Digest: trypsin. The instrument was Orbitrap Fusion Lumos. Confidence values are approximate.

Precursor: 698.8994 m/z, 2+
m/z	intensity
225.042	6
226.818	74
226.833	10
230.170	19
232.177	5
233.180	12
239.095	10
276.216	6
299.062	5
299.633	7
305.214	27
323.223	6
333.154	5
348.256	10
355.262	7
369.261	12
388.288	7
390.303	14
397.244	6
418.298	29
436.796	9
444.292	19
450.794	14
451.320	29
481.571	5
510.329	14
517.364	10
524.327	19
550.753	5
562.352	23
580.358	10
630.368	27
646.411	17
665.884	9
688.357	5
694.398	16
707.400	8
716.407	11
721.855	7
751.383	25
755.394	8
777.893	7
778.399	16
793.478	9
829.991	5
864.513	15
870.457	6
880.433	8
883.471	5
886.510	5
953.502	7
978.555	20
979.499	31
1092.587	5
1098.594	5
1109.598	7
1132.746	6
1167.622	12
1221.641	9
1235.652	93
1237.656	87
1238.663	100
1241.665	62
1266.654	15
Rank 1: [+304.2071]-IVEFANMIR
ID confidence: firm, 99%
PTMs: a TMTpro tag on the N-terminus
Formula: C57[13C]7H106N14[15N]2O16S
Calculated monoisotopic mass: 1395.7869 Da
Explained intensity: 19%
Bonds covered: 7 of 8
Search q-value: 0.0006
Precursor neutral mass: 1395.784 Da
Assignments:
cleaved tag	305.214
a1	390.303
b1	418.298
b2	517.364
b3	646.411
y6	751.383
b4	793.478
b5	864.513
y7	880.433
b6	978.555
y8	979.499
b7	1109.598